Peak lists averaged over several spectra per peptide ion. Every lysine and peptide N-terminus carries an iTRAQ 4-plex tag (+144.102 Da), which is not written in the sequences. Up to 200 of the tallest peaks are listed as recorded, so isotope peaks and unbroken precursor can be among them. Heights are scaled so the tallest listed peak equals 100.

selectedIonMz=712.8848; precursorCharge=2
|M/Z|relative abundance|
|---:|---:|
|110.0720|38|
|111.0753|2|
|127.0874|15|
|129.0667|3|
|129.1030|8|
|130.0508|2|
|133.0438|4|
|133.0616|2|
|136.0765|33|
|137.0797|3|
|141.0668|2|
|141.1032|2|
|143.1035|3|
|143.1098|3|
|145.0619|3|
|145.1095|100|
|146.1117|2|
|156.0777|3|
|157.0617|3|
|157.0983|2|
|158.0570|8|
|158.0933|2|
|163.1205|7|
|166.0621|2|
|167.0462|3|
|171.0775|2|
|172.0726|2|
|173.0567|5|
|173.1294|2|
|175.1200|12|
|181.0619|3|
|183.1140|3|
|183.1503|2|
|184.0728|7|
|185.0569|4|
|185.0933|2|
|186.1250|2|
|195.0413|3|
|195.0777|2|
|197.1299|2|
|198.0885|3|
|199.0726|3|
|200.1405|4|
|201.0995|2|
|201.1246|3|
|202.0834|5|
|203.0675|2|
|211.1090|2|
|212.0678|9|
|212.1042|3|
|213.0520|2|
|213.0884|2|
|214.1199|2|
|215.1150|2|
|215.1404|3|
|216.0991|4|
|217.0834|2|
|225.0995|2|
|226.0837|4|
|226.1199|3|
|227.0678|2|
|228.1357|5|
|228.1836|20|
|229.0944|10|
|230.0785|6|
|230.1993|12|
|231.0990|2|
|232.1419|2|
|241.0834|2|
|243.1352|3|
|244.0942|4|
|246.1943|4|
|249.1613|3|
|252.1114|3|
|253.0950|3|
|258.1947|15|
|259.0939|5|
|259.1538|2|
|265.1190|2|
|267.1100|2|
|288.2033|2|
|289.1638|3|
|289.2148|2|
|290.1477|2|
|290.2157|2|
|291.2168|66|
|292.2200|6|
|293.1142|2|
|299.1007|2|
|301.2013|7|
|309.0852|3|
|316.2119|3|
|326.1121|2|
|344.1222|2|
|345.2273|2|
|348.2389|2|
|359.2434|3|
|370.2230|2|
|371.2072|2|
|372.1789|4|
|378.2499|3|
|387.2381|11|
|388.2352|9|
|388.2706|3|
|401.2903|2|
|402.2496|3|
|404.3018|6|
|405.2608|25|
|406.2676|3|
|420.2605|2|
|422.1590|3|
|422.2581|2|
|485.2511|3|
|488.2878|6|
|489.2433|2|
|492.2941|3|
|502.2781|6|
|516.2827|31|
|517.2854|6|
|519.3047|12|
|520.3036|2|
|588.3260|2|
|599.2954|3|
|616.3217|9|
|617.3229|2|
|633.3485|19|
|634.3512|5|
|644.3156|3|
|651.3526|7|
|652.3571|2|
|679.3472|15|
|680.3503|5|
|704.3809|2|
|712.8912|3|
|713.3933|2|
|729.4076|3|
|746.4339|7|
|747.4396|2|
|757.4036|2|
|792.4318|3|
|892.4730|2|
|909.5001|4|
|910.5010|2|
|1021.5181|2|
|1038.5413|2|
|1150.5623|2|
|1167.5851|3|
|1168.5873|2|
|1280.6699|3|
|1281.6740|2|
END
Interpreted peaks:
- 291.2168: y1 +K
- 405.2608: y2 +N
- 519.3047: y3 +N
- 633.3485: y4 +N
- 746.4339: y5 +I
- 909.5001: y6 +Y
- 1038.5413: y7 +E
- 1167.5851: y8 +E
- 258.1947: b1 +I
- 387.2381: b2 +E
- 516.2827: b3 +E
- 679.3472: b4 +Y
- 792.4318: b5 +I
- 388.2352: y2-NH3
- 502.2781: y3-NH3
- 616.3217: y4-NH3
- 729.4076: y5-NH3
- 892.4730: y6-NH3
- 1021.5181: y7-NH3
- 1150.5623: y8-NH3
- 230.1993: a1
- 359.2434: a2
- 488.2878: a3
- 651.3526: a4
- 704.3809: precursor-NH3(2+)
- 712.8912: precursor(2+)
- 422.1590: EEY internal
- 136.0765: imm. Y
- 145.1095: tag ion
- 137.0797: imm. Y 13C
- 146.1117: tag ion 13C
- 292.2200: y1 13C
- 406.2676: y2 13C
- 517.2854: b3 13C
- 520.3036: y3 13C
- 617.3229: y4-NH3 13C
- 634.3512: y4 13C
- 652.3571: a4 13C
- 680.3503: b4 13C
- 713.3933: precursor(2+) 13C
- 747.4396: y5 13C
- 910.5010: y6 13C
- 1168.5873: y8 13C
Proposed peptide: IEEYINNNK - 99%
PTMs: only the fixed ones
Explained intensity: 54%
Residues the ladder does not order: none

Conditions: Sample: Plasmodium falciparum. How were the ions fragmented? By HCD.